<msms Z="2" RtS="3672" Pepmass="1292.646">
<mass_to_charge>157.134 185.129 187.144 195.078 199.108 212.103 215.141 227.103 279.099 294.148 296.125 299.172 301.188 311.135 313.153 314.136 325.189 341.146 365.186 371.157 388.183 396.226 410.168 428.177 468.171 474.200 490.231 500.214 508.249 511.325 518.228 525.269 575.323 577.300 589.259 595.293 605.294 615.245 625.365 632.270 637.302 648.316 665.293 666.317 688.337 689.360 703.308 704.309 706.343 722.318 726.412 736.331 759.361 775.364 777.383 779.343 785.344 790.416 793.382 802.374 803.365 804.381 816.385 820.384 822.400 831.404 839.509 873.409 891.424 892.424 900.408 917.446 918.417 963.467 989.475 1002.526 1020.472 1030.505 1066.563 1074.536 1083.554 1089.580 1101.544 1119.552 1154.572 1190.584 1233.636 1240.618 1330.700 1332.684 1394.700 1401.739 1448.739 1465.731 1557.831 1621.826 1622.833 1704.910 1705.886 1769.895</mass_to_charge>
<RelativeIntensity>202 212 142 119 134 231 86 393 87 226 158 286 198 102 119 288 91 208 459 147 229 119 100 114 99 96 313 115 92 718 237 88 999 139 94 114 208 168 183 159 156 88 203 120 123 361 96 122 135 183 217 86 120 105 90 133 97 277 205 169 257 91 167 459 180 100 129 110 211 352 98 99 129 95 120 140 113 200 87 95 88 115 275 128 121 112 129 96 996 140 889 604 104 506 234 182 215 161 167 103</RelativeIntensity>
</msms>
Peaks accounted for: 575.323 (y5), 1330.700 (y13-CH4SO), 1394.700 (y13), 511.325 (y5-CH4SO), 1401.739 (y14-CH4SO), 1465.731 (y14), 365.186 (y3), 689.360 (y6), 314.136 (internal PES), 299.172 (b3), 790.416 (y7), 1101.544 (b11-H2O), 518.228 (internal PESGF), 1557.831 (y16-CH4SO), 294.148 (y2), 726.412 (y7-CH4SO), 1622.833 (y16 M+1), 185.129 (b2), 605.294 (internal PGSSYL), 341.146 (internal NPE), 665.293 (internal PESGFF), 157.134 (a2), 1030.505 (y20++), 301.188 (y3-CH4SO), 625.365 (y6-CH4SO), 1621.826 (y16), 816.385 (b8), 296.125 (internal PES-H2O), 371.157 (internal PESG), 1119.552 (b11), 313.153 (internal TNP), 396.226 (b4), 428.177 (internal NPES), 1020.472 (b10), 1190.584 (b12), 1240.618 (y11), 963.467 (b9), 508.249 (b5-NH3), 325.189 (internal INP), 525.269 (b5), 1066.563 (y9)
Possible identities:
#1 AINPESGFFGVAPGSSYLTNPIAM[+15.9949]K | confident
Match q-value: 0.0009

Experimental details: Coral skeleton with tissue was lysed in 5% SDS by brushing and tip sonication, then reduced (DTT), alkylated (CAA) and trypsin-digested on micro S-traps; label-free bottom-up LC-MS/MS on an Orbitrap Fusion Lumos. The sample: organism: Pseudodiploria clivosa; material: coral nubbin (tissue with skeleton). Proteins were proteolysed with trypsin. Acquired on Orbitrap Fusion Lumos.